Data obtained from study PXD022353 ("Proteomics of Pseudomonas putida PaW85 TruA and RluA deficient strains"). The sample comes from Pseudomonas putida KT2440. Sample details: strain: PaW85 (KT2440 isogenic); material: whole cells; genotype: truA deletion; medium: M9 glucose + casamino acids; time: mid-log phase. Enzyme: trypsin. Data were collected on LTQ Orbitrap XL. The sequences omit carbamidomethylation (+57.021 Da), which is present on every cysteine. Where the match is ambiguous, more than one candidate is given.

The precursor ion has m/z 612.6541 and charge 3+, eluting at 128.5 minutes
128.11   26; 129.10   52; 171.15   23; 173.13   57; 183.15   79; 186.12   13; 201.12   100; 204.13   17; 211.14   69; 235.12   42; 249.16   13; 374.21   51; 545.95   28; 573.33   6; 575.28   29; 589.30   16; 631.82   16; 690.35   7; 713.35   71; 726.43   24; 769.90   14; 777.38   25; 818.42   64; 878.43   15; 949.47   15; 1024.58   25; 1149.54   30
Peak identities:
204.13 y2 +GK
589.30 y6
690.35 y7 +T
777.38 y8 +S
878.43 y9 +T
949.47 y10 +A
1149.54 y12 +AE
575.28 y12++
631.82 y13++ +I
713.35 y14++ +Y
769.90 y15++ +L
818.42 y16++ +P
545.95 y16+++
201.12 b2 +VT
129.10 y1-H2O
186.12 y2-H2O
173.13 a2
183.15 int. PL-CO
211.14 int. PL
374.21 int. PLY
Proposed peptide: VTPLYIAEATSTGGRDGK
Chance of being right: 99%
Modified residues: none
Precursor error: -1.1 ppm
Matched intensity: 83%
Precursor neutral mass: 1834.940 Da
Order not shown by the fragments: V1-T2, A7-E8, G13-D16, G17-K18